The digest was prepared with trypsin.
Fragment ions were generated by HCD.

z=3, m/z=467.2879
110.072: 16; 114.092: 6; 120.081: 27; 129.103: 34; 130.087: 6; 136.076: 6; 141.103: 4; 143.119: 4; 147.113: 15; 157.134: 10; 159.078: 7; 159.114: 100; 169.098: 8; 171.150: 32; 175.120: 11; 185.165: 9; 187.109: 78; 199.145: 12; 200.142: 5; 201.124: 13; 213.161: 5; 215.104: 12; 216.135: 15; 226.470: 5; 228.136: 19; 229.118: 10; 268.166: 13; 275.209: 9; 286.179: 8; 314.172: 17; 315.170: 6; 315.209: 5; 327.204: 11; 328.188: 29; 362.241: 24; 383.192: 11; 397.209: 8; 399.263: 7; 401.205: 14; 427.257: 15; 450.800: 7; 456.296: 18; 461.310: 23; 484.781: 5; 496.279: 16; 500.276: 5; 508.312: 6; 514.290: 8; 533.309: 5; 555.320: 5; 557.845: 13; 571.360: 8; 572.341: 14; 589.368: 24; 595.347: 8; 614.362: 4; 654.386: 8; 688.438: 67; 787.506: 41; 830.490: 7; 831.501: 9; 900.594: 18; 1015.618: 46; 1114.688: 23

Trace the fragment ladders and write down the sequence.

A precursor at m/z 467.2879 with charge 3+ means a neutral mass of 1398.842 Da.

Stepping through the y ions from the C-terminus, beginning from water plus a proton (19.018):
y1 147.113: +128.095 = K
y2 275.209: +128.096 = K
y3 362.241: +87.032 = S
y4 461.310: +99.069 = V
y5 589.368: +128.058 = Q
y6 688.438: +99.070 = V
y7 787.506: +99.068 = V
y8 900.594: +113.088 = L/I
y9 1015.618: +115.024 = D
y10 1114.688: +99.070 = V
Between the last y ion and the whole peptide (MH+): 285.16 = maybe E + R, or V + W; order not shown

From a start of one proton (1.007), the b ions read from the N-terminal end:
b2 187.109: +186.102 = maybe S + V; order not shown
b3 286.179: +99.070 = V
b5 500.276: +214.097 = maybe D + V; order not shown

Together the steps give (186.102 Da)VVDLVVQVSKK, with each open stretch written as its mass. Mass does not tell L from I, so L stands for either.

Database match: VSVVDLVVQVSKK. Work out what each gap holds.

VS accounts for the 186.102 gap (calc. 186.100).
Its calculated mass is 1398.845 Da, and the precursor gives 1398.842.

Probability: 99%
Peak labels: y1+ (147.11) | y2+ (275.21) | y3+ (362.24) | y4+ (461.31) | y5+ (589.37) | y6+ (688.44) | y7+ (787.51) | y8+ (900.59) | y8++ (450.80) | y9+ (1015.62) | y9++ (508.31) | y10+ (1114.69) | y10++ (557.85) | b2+ (187.11) | b3+ (286.18) | b5+ (500.28) | y1-H2O+ (129.10) | y1-NH3+ (130.09) | y5-H2O+ (571.36) | y5-NH3+ (572.34) | b2-H2O+ (169.10) | b3-H2O+ (268.17) | b6-H2O+ (595.35) | a2+ (159.11) | VV-CO internal (171.15) | LV-CO internal (185.17) | VV internal (199.15) | VQ-CO internal (200.14) | DL-CO internal (201.12) | LV internal (213.16) | VD internal (215.10) | SK internal (216.14) | VQ internal (228.14) | DL internal (229.12) | VVD internal (314.17) | QVS internal (315.17) | VVQ internal (327.20) | VDL internal (328.19) | SVVD internal (401.21) | VVDL internal (427.26)